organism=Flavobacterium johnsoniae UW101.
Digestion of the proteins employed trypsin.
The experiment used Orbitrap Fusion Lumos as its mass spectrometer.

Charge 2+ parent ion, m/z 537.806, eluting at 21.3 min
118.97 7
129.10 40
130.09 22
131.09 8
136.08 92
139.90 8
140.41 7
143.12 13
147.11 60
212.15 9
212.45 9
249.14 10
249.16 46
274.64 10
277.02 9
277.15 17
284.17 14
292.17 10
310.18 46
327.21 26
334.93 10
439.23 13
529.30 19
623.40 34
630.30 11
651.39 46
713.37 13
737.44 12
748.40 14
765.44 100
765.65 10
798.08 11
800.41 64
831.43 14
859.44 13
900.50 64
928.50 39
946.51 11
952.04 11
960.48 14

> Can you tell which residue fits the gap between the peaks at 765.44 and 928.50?
A gap of 163.06 fits tyrosine (Y), residue mass 163.06.

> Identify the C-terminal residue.
Lysine [K].

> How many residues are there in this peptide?
9 amino acid residues.

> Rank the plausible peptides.
1. AVRPNINYK (prob. 0.98)

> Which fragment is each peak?
b7 (765.44), immonium Y (136.08), a8 (900.50), y1 (147.11), b6 (651.39), y2 (310.18), y1-H2O (129.10), b8 (928.50), a6 (623.40), b3 (327.21), y1-NH3 (130.09), prec-NH3²⁺ (529.30), y6 (748.40), a2 (143.12), int PNIN (439.23), a7 (737.44), y2-H2O (292.17)

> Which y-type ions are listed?
y1, y2 and y6.

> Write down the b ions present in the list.
b3, b6, b7 and b8.

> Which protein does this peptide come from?
VWFA domain-containing protein (Fjoh_2058, A5FI82), residues 1367 to 1375.

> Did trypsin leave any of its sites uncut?
Zero missed sites.